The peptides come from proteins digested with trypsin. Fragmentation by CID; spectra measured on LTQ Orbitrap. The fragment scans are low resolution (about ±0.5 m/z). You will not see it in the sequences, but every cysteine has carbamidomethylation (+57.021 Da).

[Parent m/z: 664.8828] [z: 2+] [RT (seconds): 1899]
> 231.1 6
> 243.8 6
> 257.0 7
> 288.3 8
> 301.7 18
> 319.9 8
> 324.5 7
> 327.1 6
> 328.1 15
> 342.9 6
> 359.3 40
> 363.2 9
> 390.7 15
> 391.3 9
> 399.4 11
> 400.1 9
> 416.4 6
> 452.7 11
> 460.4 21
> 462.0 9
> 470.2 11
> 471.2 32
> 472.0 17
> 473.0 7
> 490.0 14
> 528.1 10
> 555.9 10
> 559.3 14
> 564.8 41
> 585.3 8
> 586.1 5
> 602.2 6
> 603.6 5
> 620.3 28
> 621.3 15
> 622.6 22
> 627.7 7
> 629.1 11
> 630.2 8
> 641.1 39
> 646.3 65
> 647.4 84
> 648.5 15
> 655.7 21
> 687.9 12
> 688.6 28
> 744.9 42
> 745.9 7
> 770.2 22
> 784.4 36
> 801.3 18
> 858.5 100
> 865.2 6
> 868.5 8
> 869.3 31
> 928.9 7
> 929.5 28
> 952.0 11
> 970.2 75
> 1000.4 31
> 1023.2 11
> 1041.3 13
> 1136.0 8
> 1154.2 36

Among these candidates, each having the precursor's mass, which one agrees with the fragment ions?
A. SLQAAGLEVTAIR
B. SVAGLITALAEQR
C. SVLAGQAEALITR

It's A: SLQAAGLEVTAIR. Counting the matched b and y ions gives 20 for A, 2 for B and 4 for C.

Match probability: 0.99
Explained peaks: {"288.3": "y2", "359.3": "y3", "400.1": "b4", "460.4": "y4", "471.2": "b5", "528.1": "b6", "559.3": "y5", "564.8": "y11²⁺", "641.1": "b7", "655.7": "p-H2O²⁺", "770.2": "b8", "801.3": "y7", "858.5": "y8", "869.3": "b9", "929.5": "y9", "970.2": "b10", "1000.4": "y10", "1041.3": "b11"}